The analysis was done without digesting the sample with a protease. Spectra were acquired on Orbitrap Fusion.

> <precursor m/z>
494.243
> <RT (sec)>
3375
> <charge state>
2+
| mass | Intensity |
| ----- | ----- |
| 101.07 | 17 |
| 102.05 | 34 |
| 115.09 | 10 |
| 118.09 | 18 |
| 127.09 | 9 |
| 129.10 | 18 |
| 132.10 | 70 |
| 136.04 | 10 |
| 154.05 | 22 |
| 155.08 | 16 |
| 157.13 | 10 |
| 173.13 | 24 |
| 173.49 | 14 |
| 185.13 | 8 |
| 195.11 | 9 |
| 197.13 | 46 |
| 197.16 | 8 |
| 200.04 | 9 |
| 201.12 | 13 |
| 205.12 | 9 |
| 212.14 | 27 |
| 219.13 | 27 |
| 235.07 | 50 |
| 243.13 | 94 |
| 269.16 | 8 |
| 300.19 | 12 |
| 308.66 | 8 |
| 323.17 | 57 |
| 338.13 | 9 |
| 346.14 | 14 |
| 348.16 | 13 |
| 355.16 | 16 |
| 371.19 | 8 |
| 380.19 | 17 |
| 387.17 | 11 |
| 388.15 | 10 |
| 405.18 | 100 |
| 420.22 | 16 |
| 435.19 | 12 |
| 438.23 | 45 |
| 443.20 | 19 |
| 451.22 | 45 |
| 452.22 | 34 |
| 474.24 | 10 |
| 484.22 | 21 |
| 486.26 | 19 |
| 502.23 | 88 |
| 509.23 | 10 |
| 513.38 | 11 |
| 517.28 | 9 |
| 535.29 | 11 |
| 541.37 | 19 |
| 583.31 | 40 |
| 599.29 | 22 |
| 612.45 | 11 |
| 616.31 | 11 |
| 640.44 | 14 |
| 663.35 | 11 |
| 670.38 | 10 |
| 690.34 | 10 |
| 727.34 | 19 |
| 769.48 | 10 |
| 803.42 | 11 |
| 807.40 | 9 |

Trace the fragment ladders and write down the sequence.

With m/z 494.243 and charge 2+, the precursor has a neutral mass of 986.471 Da.

The y ladder begins at 19.018 (water plus a proton) and is read from the C-terminus:
y1 132.10: +113.08 = L/I
y(n) 486.26: +354.16 = residues not identified by this step
y(n) 583.31: +97.05 = P
Last y -> MH+ (whole peptide): 404.17 = residues not identified by this step

b fragments, read from the N-terminus, starting with one proton (1.007):
b2 235.07: +234.06 = possibly C + M, or M(+15.99) + S
b3 348.16: +113.09 = L/I
b4 405.18: +57.02 = G
b5 502.23: +97.05 = P
b6 599.29: +97.06 = P
b7 727.34: +128.05 = Q
Step from the final b ion to the whole peptide (MH+ - H2O): 242.13 = possibly E + L/I, or K + N

Joining the ladders at b 727.34 and y 132.10: 129.05 = E

Together the steps give [234.06 Da]LGPPQEL, with each open stretch written as its mass. I and L are not distinguished.

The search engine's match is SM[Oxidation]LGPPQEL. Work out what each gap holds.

Gap 234.06 -> SM[Oxidation] (234.067)
Peptide mass: 986.474 Da (calculated).

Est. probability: 99%
Peak assignments: 102.05 imm E, 132.10 y1, 235.07 b2, 243.13 y2-H2O, 323.17 internal PPQ, 348.16 b3, 355.16 internal PQE, 371.19 y3-H2O, 380.19 internal GPPQ, 387.17 b4-H2O, 405.18 b4, 438.23 b5-CH4SO, 452.22 internal PPQE, 474.24 a5, 484.22 b5-H2O, 486.26 y4, 502.23 b5, 535.29 b6-CH4SO, 583.31 y5, 599.29 b6, 663.35 b7-CH4SO, 727.34 b7